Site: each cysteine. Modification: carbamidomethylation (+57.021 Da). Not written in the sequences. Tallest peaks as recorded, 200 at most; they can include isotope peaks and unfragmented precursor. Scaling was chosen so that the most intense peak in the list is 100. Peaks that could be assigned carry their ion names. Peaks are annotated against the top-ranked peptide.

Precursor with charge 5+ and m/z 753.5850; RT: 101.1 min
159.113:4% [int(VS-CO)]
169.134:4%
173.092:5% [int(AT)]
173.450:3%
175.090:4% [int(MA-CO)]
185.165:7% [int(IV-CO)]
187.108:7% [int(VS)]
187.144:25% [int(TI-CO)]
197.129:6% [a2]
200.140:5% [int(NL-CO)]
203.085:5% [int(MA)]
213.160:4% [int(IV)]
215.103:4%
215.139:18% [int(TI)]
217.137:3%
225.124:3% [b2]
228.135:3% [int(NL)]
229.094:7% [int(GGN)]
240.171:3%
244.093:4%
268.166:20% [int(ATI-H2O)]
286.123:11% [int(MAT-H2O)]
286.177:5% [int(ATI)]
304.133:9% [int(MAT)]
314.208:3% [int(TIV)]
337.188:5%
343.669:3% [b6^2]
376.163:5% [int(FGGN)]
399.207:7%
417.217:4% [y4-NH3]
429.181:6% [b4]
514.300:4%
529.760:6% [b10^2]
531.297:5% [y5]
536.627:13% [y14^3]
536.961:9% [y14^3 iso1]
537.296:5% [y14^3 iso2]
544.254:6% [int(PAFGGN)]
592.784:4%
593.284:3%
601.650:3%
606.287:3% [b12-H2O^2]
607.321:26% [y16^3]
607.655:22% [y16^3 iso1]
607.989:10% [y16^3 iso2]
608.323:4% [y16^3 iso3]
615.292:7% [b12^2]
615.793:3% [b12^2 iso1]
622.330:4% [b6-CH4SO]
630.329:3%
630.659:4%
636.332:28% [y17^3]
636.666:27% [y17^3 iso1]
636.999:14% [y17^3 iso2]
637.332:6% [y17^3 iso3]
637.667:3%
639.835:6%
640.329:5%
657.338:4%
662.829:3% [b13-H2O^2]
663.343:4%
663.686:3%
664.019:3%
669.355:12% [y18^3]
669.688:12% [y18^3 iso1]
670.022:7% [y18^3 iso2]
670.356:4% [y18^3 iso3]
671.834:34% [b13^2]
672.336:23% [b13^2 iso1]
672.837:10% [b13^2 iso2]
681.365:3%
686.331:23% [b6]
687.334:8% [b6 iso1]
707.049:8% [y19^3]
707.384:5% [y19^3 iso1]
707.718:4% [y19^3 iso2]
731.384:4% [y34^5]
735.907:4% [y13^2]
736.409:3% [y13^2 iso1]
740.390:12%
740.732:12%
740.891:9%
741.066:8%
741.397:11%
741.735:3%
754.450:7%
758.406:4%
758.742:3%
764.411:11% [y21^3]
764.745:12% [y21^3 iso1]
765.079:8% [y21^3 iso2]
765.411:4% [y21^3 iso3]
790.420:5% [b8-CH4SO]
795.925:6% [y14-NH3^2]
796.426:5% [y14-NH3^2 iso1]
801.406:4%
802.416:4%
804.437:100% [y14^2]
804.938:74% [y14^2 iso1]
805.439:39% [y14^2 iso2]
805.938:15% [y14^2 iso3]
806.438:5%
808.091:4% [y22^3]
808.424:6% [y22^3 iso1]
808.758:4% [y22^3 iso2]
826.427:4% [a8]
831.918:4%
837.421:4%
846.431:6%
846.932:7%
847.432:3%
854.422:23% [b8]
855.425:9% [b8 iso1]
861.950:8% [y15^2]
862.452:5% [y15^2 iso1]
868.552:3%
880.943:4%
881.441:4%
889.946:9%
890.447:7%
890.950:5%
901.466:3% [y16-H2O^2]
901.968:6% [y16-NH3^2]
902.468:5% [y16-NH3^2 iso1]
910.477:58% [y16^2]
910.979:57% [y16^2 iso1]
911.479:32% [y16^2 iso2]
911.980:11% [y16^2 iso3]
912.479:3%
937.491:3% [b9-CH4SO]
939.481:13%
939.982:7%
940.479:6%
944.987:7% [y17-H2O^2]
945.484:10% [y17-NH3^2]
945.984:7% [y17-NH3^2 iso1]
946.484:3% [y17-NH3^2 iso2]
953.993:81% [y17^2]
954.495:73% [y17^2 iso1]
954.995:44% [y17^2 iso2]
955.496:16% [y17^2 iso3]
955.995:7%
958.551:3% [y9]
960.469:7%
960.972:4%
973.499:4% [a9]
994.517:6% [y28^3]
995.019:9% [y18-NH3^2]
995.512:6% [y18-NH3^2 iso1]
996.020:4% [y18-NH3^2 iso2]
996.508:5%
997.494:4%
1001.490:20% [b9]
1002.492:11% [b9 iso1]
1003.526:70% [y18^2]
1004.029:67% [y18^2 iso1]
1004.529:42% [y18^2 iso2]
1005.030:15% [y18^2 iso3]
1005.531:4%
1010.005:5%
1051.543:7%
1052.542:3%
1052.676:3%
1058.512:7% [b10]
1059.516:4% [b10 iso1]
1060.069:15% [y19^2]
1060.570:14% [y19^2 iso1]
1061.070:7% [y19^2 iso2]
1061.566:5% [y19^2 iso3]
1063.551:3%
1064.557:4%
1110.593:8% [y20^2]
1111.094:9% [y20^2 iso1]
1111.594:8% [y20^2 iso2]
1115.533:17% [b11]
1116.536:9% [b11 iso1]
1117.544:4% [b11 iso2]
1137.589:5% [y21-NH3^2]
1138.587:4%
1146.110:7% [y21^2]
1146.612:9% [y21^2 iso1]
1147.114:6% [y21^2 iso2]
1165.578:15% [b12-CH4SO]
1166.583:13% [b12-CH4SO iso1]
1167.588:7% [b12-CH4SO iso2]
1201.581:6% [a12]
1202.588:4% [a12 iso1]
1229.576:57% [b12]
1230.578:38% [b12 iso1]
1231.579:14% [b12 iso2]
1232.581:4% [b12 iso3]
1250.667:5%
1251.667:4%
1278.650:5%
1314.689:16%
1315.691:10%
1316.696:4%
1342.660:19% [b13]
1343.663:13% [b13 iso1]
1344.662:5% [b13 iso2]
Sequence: (pyro)-QLGM(ox)TRPAFGGNLMATIVSPDHRPQMATVRPGVMK
Probability: 99%
PTMs: cyclisation to pyroglutamate on the N-terminus and oxidation on M4
Intensity explained: 84%
Bond coverage: 22 of 34
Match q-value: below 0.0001
Source protein: Electron transfer flavoprotein FAD-binding domain protein (etfA, D5RDU7)
Location: 191-225
Species: Fusobacterium nucleatum

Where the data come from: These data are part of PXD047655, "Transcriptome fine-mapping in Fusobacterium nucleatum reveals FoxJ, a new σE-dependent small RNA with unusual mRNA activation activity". The sample analysed here came from Fusobacterium nucleatum subsp. nucleatum ATCC 23726. Conditions of this sample: strain: ATCC 23726; material: cells; genome: NZ_CP028109.1. Protein cleavage by trypsin. Measured on Orbitrap Fusion (HCD).